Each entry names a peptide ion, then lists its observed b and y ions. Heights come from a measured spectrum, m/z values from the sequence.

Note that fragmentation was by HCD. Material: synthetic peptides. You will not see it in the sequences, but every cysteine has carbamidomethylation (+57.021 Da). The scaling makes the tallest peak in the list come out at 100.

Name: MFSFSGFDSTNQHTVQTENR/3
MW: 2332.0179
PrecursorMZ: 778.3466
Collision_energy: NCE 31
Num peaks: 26
175.119 24 y1
279.116 89 b2
289.162 46 y2
366.148 51 b3
418.204 11 y3
492.746 5 y8++
519.252 43 y4
556.776 3 y9++
613.797 5 y10++
647.311 68 y5
664.321 16 y11++
707.837 65 y12++
746.379 51 y6
765.351 35 y13++
838.885 27 y14++
847.427 86 y7
867.396 59 y15++
910.912 100 y16++
984.486 97 y8
1027.962 78 y18++
1101.496 11 y19++
1112.544 24 y9
1226.587 27 y10
1327.635 14 y11
1414.667 14 y12
1529.694 11 y13

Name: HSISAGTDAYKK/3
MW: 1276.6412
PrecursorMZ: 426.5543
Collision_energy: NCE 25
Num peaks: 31
147.113 18 y1
213.111 1 b4++
225.098 22 b2
248.629 2 b5++
255.158 26 y4++
275.208 14 y2
277.140 13 b6++
312.671 26 y5++
327.664 11 b7++
338.182 16 b3
363.195 35 y6++
391.706 47 y7++
425.214 37 b4
427.224 100 y8++
438.271 29 y3
470.740 10 y9++
496.251 43 b5
509.308 51 y4
527.282 10 y10++
553.273 54 b6
566.275 6 b11++
570.798 16 y11++
624.335 87 y5
654.321 8 b7
725.383 23 y6
769.348 17 b8
782.404 33 y7
840.385 4 b9
853.441 6 y8
940.473 9 y9
1003.448 6 b10

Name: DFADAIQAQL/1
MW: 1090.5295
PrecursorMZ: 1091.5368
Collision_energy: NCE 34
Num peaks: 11
132.102 1 y1
260.160 13 y2
263.103 57 b2
331.198 4 y3
334.140 61 b3
449.167 74 b4
459.256 5 y4
520.204 100 b5
633.288 13 b6
761.346 3 b7
832.384 4 b8

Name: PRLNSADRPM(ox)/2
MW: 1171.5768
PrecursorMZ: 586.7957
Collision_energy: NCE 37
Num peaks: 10
166.053 32 y1
254.161 35 b2
263.106 29 y2
419.207 15 y3
455.746 100 b8++
504.273 26 b9++
568.320 12 b5
639.357 15 b6
754.384 94 b7
919.430 18 y8

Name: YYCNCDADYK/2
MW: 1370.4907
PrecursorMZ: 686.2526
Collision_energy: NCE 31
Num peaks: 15
147.113 15 y1
310.176 53 y2
327.134 22 b2
425.203 13 y3
487.165 10 b3
496.240 20 y4
523.189 15 y8++
601.208 1 b4
604.721 9 y9++
611.267 16 y5
771.298 25 y6
885.341 56 y7
1045.371 100 y8
1062.329 2 b8
1208.435 19 y9

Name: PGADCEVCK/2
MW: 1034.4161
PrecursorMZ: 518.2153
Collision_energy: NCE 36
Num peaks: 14
147.113 22 y1
155.081 47 b2
226.119 23 b3
307.143 97 y2
341.146 39 b4
406.212 26 y3
501.176 10 b5
535.254 12 y4
630.219 33 b6
695.285 32 y5
729.287 16 b7
810.312 27 y6
881.349 27 y7
938.371 100 y8

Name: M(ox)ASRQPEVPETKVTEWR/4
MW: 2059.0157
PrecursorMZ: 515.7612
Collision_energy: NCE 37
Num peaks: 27
175.119 23 y1
219.080 6 b2
295.639 7 b5++
344.166 12 b6++
361.198 60 y2
382.536 11 y9+++
408.687 7 b7++
409.730 5 y6++
460.253 13 y7++
462.213 5 b4
490.241 15 y3
490.924 1 y12+++
524.775 6 y8++
573.301 48 y9++
590.271 14 b5
591.289 100 y4
614.655 3 y15+++
622.835 4 y10++
638.334 2 y16+++
690.357 90 y5
735.883 2 y12++
816.367 17 b7
818.452 21 y6
915.435 6 b8
919.500 31 y7
1048.542 12 y8
1145.595 15 y9

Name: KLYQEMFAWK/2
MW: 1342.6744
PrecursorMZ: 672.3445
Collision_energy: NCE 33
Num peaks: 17
147.113 47 y1
242.186 19 b2
333.192 63 y2
404.229 30 y3
405.250 9 b3
533.308 4 b4
551.298 26 y4
662.351 12 b5
682.338 23 y5
793.391 25 b6
811.381 32 y6
939.439 28 y7
940.460 25 b7
1011.497 40 b8
1102.503 100 y8
1197.576 9 b9
1215.587 39 y9

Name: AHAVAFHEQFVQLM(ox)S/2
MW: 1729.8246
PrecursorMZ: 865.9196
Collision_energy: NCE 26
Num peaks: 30
209.103 24 b2
253.085 41 y2
280.140 19 b3
366.169 31 y3
379.209 10 b4
450.246 7 b5
494.228 15 y4
496.241 6 b9++
569.775 24 b10++
593.296 5 y5
597.314 6 b6
619.309 31 b11++
641.300 2 y10++
683.339 100 b12++
734.373 7 b7
739.881 45 b13++
813.398 24 b14++
830.401 1 y14++
863.416 9 b8
868.423 1 y7
991.474 14 b9
1134.525 2 y9
1138.543 20 b10
1237.611 42 b11
1281.593 2 y10
1352.630 3 y11
1365.670 27 b12
1451.699 2 y12
1478.754 12 b13
1522.736 4 y13

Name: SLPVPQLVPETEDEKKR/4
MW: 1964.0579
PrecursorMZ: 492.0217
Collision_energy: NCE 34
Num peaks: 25
175.119 13 y1
201.123 20 b2
280.679 1 y4++
298.176 3 b3
303.214 3 y2
338.193 1 y5++
377.860 13 y9+++
397.245 4 b4
431.309 4 y3
453.238 11 y7++
517.759 8 y8++
523.614 15 y13+++
560.352 8 y4
566.286 100 y9++
615.820 5 y10++
622.356 5 b6
672.362 2 y11++
675.378 7 y5
735.440 3 b7
784.918 3 y13++
804.421 8 y6
905.469 23 y7
1034.511 10 y8
1131.564 21 y9
1230.632 1 y10

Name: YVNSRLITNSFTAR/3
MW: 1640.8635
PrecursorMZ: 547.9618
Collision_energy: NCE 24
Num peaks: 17
263.139 13 b2
347.204 4 y3
367.203 3 b6++
398.701 1 y7++
423.745 2 b7++
494.272 7 y4
531.291 2 b9++
574.807 2 b10++
581.304 9 y5
633.352 6 y11++
690.373 100 y12++
695.347 8 y6
733.399 6 b6
739.907 15 y13++
796.395 11 y7
846.483 5 b7
947.531 3 b8

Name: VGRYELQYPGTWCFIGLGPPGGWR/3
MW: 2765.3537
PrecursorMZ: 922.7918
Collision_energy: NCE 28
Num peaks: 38
175.119 5 y1
286.651 3 y5++
313.198 2 b3
335.177 20 y6++
361.198 1 y2
418.220 3 y3
423.727 2 b7++
475.241 4 y4
476.262 1 b4
505.259 2 b8++
572.294 14 y5
605.304 6 b5
632.820 3 b11++
669.347 69 y6
718.388 8 b6
725.859 2 b12++
726.368 99 y7
751.872 1 y13++
805.875 8 b13++
839.452 23 y8
846.447 29 b7
879.409 20 b14++
896.474 100 y9
935.951 2 b15++
960.964 2 y17++
964.462 4 b16++
1009.510 78 b8
1049.514 1 b18++
1106.563 2 b9
1156.626 18 y11
1163.584 5 b10
1264.632 9 b11
1316.657 12 y12
1450.711 5 b12
1502.736 4 y13
1610.742 2 b13
1660.805 2 y15
1757.810 4 b14

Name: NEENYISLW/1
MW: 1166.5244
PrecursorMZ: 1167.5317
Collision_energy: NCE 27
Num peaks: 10
205.097 6 y1
244.093 20 b2
318.181 5 y2
373.135 20 b3
487.178 36 b4
518.297 3 y4
650.242 100 b5
763.326 24 b6
850.358 20 b7
963.442 10 b8

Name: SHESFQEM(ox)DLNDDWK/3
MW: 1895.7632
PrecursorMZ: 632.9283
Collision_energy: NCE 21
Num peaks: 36
147.113 18 y1
225.098 17 b2
294.624 2 b5++
333.192 34 y2
339.148 2 y5++
354.141 8 b3
358.654 26 b6++
395.690 8 y6++
423.175 36 b7++
441.173 12 b4
448.219 10 y3
453.204 4 y7++
496.693 40 b8++
526.721 38 y8++
554.206 48 b9++
563.246 27 y4
588.241 43 b5
591.243 25 y9++
610.748 19 b10++
655.272 8 y10++
667.770 4 b11++
677.289 100 y5
716.300 65 b6
725.283 3 b12++
728.806 1 y11++
772.322 1 y12++
782.796 11 b13++
790.373 38 y6
836.843 2 y13++
845.342 41 b7
875.836 6 b14++
905.400 68 y7
992.378 5 b8
1107.405 18 b9
1181.478 17 y9
1220.489 2 b10